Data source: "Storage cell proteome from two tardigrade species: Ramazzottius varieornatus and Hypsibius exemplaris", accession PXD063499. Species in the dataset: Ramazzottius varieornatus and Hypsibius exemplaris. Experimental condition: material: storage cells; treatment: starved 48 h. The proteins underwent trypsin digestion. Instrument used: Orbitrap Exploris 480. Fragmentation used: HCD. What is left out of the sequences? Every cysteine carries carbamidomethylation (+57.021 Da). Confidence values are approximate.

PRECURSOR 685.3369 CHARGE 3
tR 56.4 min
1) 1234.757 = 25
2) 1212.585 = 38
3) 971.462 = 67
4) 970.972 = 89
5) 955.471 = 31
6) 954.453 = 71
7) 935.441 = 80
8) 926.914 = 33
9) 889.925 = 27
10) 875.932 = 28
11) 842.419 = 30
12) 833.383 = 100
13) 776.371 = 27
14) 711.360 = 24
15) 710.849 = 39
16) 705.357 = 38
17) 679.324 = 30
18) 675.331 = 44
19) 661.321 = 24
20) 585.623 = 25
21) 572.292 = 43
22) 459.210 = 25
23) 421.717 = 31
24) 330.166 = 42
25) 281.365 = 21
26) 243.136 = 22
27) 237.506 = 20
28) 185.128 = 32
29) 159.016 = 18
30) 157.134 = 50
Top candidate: LADELRQEQEHAMNIEK
ID confidence: 99%
PTMs: none; Chemical formula: C85H140N26O31S; Calculated monoisotopic mass: 2052.9899 Da; Mass error: -0.5 ppm; Backbone bonds with an ion: 12 of 16; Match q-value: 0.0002; Measured neutral mass: 2052.989 Da; Order not fixed by the main ion series: E4-E8
Assignments:
| m/z | ion |
|---|---|
| 833.383 | b14++ |
| 970.972 | y16++ |
| 935.441 | y15++ |
| 954.453 | b16++ |
| 971.462 | y8+ |
| 157.134 | a2+ |
| 675.331 | b11++ |
| 710.849 | b12++ |
| 1212.585 | b10+ |
| 705.357 | y6+ |
| 926.914 | y15-NH3++ |
| 185.128 | b2+ |
| 955.471 | b8+ |
| 421.717 | y7++ |
| 842.419 | y7+ |
| 679.324 | prec-H2O+++ |
| 889.925 | b15++ |
| 776.371 | b13++ |
| 585.623 | y14+++ |
| 243.136 | y4-H2O++ |